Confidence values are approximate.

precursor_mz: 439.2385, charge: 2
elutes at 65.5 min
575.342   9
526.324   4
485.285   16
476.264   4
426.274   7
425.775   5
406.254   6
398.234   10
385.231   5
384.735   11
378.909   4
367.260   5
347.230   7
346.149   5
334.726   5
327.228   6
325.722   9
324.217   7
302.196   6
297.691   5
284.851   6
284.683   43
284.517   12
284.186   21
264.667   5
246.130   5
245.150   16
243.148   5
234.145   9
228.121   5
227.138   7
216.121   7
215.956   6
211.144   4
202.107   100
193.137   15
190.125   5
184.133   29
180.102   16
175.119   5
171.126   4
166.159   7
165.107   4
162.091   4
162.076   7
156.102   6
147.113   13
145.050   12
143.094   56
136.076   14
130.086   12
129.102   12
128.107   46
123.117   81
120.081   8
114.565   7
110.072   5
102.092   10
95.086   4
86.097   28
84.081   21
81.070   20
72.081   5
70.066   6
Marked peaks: y1 147.113; y2 234.145; y3 347.230; y5 575.342; b1 156.102; y1-18 129.102; y1-17 130.086; a1 128.107; imm(V) 72.081; imm(K-17) 84.081; imm(L/I) 86.097
Proposed sequence: (+42.01)-LM(+15.99)VELSK
ID confidence: 75%
Precursor neutral mass: 876.462 Da

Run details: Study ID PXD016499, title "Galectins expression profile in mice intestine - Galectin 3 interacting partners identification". Organism: Mus musculus. Sample conditions: strain: C57BL/6; material: jejunum enterocytes. Digested with trypsin. The experiment used HCD for fragmentation.